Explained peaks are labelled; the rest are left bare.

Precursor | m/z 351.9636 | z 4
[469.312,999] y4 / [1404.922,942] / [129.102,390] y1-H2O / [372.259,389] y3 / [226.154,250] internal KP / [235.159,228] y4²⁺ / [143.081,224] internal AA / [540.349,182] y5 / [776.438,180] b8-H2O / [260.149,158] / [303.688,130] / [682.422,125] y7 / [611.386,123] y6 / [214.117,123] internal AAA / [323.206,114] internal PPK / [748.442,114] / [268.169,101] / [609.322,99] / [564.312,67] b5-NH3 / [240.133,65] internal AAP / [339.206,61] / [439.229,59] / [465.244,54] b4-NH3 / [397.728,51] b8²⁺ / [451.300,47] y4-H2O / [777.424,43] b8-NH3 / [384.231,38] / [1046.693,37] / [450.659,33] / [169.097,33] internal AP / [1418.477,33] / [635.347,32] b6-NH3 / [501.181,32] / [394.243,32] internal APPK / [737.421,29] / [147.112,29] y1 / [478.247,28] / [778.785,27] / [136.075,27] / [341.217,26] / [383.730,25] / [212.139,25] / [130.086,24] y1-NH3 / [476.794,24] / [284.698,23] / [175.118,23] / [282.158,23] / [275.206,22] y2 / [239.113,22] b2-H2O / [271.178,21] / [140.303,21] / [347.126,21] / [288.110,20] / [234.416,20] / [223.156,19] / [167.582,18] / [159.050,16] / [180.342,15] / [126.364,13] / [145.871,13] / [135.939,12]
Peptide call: QQKPVAAAAAPPKK (99%)
Modifications: none; Monoisotopic mass: 1403.8249 Da; Bond coverage: 7 of 13; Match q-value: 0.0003; Order taken from the database: Q1-A7

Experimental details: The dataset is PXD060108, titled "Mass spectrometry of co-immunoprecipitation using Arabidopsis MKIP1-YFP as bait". The analysed material came from Arabidopsis thaliana. Experimental condition: strain: Col-0; extract: anti-YFP co-immunoprecipitate. enzyme=trypsin. The experiment used Q Exactive as its mass spectrometer. Charge deconvolution was applied to those fragments whose charge was readable.